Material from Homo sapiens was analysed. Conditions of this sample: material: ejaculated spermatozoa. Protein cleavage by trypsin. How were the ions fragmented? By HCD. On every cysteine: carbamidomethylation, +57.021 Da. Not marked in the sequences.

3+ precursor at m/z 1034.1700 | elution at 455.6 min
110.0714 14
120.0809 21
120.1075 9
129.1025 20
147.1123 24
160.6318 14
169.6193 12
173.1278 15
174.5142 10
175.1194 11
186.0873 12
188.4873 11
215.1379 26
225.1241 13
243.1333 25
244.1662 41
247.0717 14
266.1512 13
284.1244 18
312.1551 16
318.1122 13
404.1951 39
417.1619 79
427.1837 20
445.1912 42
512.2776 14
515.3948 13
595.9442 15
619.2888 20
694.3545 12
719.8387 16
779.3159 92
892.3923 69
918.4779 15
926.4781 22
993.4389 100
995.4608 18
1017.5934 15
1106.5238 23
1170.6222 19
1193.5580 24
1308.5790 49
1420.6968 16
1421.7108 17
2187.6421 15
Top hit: ELSDIWSAVHVLQNSIDSLTLCSGACPK - 90%
PTMs: only the fixed ones
Error: -4.0 ppm
Share of listed intensity explained: 60%
Bonds covered: 12 of 27
Protein's organism: Homo sapiens
Measured neutral mass: 3099.488 Da
Order not shown by the fragments: E1-L2, S3-D4, I5-I16, S23-A25
Labelled peaks:
- 110.0714: H immonium
- 129.1025: y1-H2O
- 147.1123: y1
- 215.1379: a2
- 225.1241: b2-H2O
- 243.1333: b2
- 244.1662: y2
- 312.1551: b3-H2O
- 404.1951: y3
- 427.1837: b4-H2O
- 445.1912: b4
- 619.2888: y6
- 779.3159: y7
- 892.3923: y8
- 993.4389: y9
- 1106.5238: y10
- 1193.5580: y11
- 1308.5790: y12
- 1420.6968: y26-H2O++